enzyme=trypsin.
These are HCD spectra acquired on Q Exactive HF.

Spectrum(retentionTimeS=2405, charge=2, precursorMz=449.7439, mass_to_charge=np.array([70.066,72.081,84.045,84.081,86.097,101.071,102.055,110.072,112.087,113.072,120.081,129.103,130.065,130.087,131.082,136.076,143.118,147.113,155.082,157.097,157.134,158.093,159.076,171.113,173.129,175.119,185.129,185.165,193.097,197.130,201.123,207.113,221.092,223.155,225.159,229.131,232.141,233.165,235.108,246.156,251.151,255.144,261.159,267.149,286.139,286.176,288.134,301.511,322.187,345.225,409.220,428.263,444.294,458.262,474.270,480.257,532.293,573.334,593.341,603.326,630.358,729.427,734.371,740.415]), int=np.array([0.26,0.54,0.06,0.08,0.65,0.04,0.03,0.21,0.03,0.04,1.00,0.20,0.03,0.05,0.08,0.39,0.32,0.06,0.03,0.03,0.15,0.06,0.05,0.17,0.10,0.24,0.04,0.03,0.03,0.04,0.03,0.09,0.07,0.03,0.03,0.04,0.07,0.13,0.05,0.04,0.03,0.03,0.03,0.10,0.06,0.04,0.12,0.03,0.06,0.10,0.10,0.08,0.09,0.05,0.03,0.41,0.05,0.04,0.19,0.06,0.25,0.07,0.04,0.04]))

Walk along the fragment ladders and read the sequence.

Precursor record: m/z 449.7439 | charge 2+ | neutral mass 897.473 Da.

The y ions, taken from the C-terminus, build up from water plus a proton (19.018):
y1 175.119: +156.101 = R
y2 246.156: +71.037 = A
y3 409.220: +163.064 = Y
y4 480.257: +71.037 = A
y5 593.341: +113.084 = L/I
y6 740.415: +147.074 = F
Last y ion to whole peptide (MH+): 158.07 = possibly A + S, or G + T

From these steps alone: <158.07>FLAYAR. Mass does not tell L from I, so L stands for either.

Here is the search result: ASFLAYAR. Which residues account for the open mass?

AS weighs 158.069, for the gap of 158.07.
The whole peptide comes to 897.471 Da, against 897.473 measured.

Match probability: 99%
Matched peaks: 86.097 -> immonium L/I; 112.087 -> immonium R-NH3; 120.081 -> immonium F; 131.082 -> a2; 136.076 -> immonium Y; 157.134 -> LA-CO internal; 158.093 -> y1-NH3; 159.076 -> b2; 175.119 -> y1; 185.129 -> LA internal; 207.113 -> SF-CO internal; 229.131 -> y2-NH3; 233.165 -> FL-CO internal; 235.108 -> SF internal; 246.156 -> y2; 261.159 -> FL internal; 288.134 -> b3-H2O; 409.220 -> y3; 480.257 -> y4; 593.341 -> y5; 740.415 -> y6
Likely co-fragmented peptide: GLVGEVIGR, 2+, precursor 450.27. Ions: 171.113 -> b2; 232.141 -> y2; 345.225 -> y3; 444.294 -> y4; 573.334 -> y5; 630.358 -> y6; 729.427 -> y7